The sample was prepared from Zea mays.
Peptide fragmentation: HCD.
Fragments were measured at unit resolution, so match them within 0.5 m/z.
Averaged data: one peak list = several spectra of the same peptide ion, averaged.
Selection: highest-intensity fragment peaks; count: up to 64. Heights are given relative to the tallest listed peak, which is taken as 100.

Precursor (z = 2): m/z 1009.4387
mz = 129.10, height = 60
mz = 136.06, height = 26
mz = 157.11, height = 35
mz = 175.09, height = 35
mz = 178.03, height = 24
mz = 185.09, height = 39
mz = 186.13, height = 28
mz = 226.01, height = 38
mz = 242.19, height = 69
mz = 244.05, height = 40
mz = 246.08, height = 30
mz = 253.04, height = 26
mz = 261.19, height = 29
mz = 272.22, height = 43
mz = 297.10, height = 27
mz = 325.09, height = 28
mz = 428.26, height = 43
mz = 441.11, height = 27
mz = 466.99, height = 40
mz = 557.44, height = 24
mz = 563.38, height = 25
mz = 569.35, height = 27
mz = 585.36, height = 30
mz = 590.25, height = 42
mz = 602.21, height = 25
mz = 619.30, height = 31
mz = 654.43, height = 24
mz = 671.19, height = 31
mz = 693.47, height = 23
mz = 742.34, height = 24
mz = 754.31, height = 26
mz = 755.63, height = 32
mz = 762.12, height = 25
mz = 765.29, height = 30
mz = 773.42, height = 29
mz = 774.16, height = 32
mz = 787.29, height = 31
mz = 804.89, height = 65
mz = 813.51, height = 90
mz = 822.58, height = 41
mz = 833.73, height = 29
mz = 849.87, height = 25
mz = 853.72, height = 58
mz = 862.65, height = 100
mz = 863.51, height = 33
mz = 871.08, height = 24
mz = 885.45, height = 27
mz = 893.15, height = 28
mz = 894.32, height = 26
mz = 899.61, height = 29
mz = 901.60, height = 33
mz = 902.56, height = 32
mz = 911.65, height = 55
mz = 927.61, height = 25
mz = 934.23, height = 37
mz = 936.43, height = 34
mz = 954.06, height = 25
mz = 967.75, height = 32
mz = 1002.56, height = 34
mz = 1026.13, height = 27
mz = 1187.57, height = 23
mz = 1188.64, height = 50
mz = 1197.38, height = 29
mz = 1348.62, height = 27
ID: AIN(+0.98)GALEC(+57.02)N(+0.98)GNN(+0.98)PAQMNAR
Posterior probability: 60%
Other possibilities: AIN(+0.98)GALEC(+57.02)N(+0.98)GN(+0.98)NPAQMNAR, probability 20%; AIN(+0.98)GALEC(+57.02)NGN(+0.98)N(+0.98)PAQMNAR, probability 15%
Source protein: Endochitinase A (CHIA, P29022)
Ions assigned, assuming the first: 157.11 [a2 or y1-H2O], 175.09 [y1], 185.09 [b2], 246.08 [y2], 272.22 [a3], 428.26 [b5], 602.21 [y5-NH3], 619.30 [y5], 787.29 [y7], 885.45 [y8-NH3], 1002.56 [b10], 1188.64 [y11], 1348.62 [y12]